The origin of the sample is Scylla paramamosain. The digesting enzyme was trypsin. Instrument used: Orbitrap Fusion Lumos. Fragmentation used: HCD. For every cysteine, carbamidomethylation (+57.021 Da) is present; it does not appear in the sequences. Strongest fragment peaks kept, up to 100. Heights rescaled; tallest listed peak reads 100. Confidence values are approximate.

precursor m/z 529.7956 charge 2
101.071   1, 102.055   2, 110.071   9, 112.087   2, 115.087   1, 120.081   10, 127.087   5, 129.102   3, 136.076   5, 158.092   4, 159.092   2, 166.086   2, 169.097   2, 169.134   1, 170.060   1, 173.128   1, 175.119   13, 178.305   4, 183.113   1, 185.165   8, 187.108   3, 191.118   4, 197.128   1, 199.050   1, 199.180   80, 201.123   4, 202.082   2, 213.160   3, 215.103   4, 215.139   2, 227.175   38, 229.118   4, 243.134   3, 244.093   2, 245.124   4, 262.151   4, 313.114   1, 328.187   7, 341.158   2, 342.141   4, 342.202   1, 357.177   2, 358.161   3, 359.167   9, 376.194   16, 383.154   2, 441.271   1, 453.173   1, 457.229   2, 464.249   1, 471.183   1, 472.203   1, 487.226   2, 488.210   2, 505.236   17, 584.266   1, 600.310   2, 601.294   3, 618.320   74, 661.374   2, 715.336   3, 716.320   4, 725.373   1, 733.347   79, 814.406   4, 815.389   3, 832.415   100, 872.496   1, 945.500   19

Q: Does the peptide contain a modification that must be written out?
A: Modifications to report: none.

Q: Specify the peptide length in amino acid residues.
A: It has 9 residues.

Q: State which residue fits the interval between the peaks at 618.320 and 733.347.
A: They sit 115.027 apart, and that matches aspartate (D) (residue mass 115.027).

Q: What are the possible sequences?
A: LLVDLENSR
Conf.: secure
Close rivals: none in contention

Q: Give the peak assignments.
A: y7 832.415 | a2 199.180 | y6 733.347 | y5 618.320 | b2 227.175 | y8 945.500 | y4 505.236 | y3 376.194 | y1 175.119 | y3-NH3 359.167 | LV-CO internal 185.165 | LVD internal 328.187 | y2 262.151 | VD internal 215.103 | y6-NH3 716.320 | DL-CO internal 201.123 | DL internal 229.118 | y2-NH3 245.124 | y1-NH3 158.092 | y7-H2O 814.406 | y7-NH3 815.389 | y6-H2O 715.336 | VD-CO internal 187.108 | y5-NH3 601.294 | LV internal 213.160 | DLE internal 358.161 | LE internal 243.134 | y4-NH3 488.210 | y5-H2O 600.310 | NS internal 202.082 | R-NH3 immonium 112.087 | y4-H2O 487.226 | EN internal 244.093 | LEN internal 357.177 | E immonium 102.055 | LE-CO internal 215.139 | VDLE internal 457.229 | b4 441.271 | DLEN internal 472.203 | y8-H2O²⁺ 464.249

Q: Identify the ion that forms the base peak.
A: The peak at m/z 832.415 is the ion y7, which here means the last 7 residues (VDLENSR), charge 1+.

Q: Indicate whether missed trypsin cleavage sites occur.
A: There are none.